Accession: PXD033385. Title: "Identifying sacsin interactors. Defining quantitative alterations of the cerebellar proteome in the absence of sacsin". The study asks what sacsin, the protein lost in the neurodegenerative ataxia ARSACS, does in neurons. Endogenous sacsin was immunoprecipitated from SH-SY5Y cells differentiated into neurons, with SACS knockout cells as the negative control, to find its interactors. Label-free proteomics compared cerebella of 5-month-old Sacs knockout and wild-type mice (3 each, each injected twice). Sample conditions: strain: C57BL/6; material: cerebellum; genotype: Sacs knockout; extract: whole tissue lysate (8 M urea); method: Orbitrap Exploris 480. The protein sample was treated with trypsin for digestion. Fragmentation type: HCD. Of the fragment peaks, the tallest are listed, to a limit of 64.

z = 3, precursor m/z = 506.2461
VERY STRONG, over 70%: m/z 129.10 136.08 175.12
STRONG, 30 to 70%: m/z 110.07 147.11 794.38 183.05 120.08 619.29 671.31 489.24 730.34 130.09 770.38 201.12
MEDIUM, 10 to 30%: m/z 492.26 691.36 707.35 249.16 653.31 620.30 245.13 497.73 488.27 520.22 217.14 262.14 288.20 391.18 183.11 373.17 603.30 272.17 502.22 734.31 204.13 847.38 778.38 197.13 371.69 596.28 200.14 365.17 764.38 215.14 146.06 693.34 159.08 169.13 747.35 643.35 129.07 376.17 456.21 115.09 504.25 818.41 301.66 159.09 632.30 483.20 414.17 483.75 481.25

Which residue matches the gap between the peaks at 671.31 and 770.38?
The observed gap, 99.07, agrees with the residue mass of valine (V), 99.07.

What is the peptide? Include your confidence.
EFHSIGVQVEEDK (confidence 0.99)

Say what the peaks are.
immonium H (110.07); immonium F (120.08); y1-H2O (129.10); y1-NH3 (130.09); y1 (147.11); y2 (262.14); y6-H2O 2+ (365.17); y3-H2O (373.17); y3 (391.18); b3 (414.17); b4-H2O (483.20); y4-H2O (502.22); y4 (520.22); b5-H2O (596.28); y5 (619.29); b6 (671.31); y6 (747.35); b7 (770.38)

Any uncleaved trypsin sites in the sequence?
Missed cleavages: none.

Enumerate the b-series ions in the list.
b3, b6 and b7.

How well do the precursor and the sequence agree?
Theory gives m/z 506.2475; the error is then -2.7 ppm.